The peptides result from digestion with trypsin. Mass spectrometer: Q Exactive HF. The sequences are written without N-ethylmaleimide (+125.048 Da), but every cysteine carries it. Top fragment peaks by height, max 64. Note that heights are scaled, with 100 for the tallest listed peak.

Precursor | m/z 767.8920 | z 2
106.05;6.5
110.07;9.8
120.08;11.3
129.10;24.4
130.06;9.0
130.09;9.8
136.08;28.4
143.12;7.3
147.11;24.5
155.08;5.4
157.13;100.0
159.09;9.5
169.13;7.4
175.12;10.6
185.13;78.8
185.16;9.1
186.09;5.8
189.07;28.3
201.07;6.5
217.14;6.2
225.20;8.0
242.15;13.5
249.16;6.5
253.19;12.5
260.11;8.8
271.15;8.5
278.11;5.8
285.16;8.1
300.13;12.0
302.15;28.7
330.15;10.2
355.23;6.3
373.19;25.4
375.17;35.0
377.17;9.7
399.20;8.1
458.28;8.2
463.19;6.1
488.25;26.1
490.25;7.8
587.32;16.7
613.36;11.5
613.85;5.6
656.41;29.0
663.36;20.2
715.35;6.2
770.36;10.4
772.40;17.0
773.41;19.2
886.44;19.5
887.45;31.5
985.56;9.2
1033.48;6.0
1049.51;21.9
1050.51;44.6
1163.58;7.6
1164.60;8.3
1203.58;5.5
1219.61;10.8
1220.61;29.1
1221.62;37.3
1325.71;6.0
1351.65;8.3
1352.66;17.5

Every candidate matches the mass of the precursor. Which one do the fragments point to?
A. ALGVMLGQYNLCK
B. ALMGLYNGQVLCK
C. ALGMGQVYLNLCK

It's B: ALMGLYNGQVLCK. b and y ions matched: 5 for A, 10 for B and 6 for C.

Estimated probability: 99%
Assigned peaks: 129.10 (y1-H2O); 130.09 (y1-NH3); 136.08 (imm(Y)); 147.11 (y1); 157.13 (a2); 185.13 (b2); 285.16 (int. GQV); 300.13 (int. NGQ); 302.15 (int. LMG); 373.19 (b4); 375.17 (y2); 399.20 (int. NGQV); 463.19 (int. YNGQ); 488.25 (y3); 587.32 (y4); 772.40 (y6); 886.44 (y7); 1049.51 (y8); 1219.61 (y10)